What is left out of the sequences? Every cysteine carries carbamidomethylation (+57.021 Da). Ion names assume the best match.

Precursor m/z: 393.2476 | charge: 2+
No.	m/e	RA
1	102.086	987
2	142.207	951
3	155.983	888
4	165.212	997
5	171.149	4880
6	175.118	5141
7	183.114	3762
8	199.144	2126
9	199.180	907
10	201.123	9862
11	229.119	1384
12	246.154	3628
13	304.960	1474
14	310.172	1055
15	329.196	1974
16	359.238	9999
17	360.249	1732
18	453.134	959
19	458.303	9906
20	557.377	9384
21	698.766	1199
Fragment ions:
- 175.118: y1 +R
- 246.154: y2 +A
- 359.238: y3 +L
- 458.303: y4 +V
- 557.377: y5 +V
- 229.119: b2 +EV
- 310.172: b3-H2O
- 201.123: a2
- 171.149: VV-CO internal
- 199.144: VV internal
Possible sequences:
#1 EVVVLAR (99%)
PTMs: none
Elemental formula: C35H64N10O10
Theoretical neutral mass: 784.4807 Da
Error: -0.1 ppm
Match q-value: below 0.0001
Protein match: 5-methyltetrahydropteroyltriglutamate--homocysteine methyltransferase (metE, P9WK07)
Neutral mass: 784.481 Da

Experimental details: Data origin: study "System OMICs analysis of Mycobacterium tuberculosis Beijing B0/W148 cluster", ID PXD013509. Sampled organism(s): Mycobacterium tuberculosis. Sample details: material: cells; medium: Middlebrook 7H9 with OADC; extract: whole-cell lysate, in-gel trypsin digest. Proteins were digested with trypsin. What were the spectra measured on? Q Exactive.